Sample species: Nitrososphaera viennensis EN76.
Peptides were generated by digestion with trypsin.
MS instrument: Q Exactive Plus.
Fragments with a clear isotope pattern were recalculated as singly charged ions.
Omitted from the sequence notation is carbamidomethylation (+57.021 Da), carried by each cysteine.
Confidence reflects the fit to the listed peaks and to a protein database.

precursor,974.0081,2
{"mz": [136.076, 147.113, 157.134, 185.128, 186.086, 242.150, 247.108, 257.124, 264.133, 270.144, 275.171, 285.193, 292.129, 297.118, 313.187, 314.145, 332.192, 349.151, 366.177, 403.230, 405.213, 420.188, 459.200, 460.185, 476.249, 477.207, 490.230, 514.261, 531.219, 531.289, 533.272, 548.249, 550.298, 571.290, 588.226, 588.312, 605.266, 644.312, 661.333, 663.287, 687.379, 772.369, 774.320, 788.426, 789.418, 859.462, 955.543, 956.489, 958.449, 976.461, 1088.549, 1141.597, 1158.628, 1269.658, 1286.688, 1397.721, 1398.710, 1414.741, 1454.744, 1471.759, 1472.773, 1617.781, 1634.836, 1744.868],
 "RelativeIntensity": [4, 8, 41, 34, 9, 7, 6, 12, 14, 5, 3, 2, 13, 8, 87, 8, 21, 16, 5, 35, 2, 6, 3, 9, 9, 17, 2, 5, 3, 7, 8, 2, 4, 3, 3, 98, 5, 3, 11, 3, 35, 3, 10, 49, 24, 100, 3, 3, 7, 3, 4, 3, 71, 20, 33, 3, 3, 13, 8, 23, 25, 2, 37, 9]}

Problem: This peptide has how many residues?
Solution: 18 amino acid residues.

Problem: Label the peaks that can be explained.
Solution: 147.113 (y1 +K), 275.171 (y2 +Q), 332.192 (y3 +G), 403.230 (y4 +A), 531.289 (y5 +Q), 588.312 (y6 +G), 687.379 (y7 +V), 788.426 (y8 +T), 859.462 (y9 +A), 1158.628 (y11 +WL), 1286.688 (y12 +Q), 1414.741 (y13 +Q), 1471.759 (y14 +G), 1634.836 (y15 +Y), 185.128 (b2 +AI), 313.187 (b3 +Q), 476.249 (b4 +Y), 533.272 (b5 +G), 661.333 (b6 +Q), 1088.549 (b9 +QWL), 514.261 (y5-NH3), 1269.658 (y12-NH3), 1397.721 (y13-NH3), 1454.744 (y14-NH3), 1744.868 (y16-H2O), 772.369 (b7-NH3), 958.449 (b8-NH3), 1398.710 (b13-H2O), 157.134 (a2), 285.193 (a3), 186.086 (int GQ), 242.150 (int IQ), 257.124 (int QQ), 264.133 (int QY-CO), 292.129 (int QY), 314.145 (int GQQ), 349.151 (int QYG), 405.213 (int IQY), 477.207 (int QYGQ), 136.076 (imm. Y), 1472.773 (y14 M+1)

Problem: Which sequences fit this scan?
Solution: AIQYGQQWLATVGQAGQK (confidence 0.99)

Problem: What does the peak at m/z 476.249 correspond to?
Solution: It is b4 at m/z 476.249: the first 4 residues (AIQY), charge 1+.

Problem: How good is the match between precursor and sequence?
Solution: theoretical_mz=974.0078; error=+0.3 ppm.

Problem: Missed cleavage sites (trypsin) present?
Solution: Zero.

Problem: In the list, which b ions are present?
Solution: b2, b3, b4, b5, b6 and b9.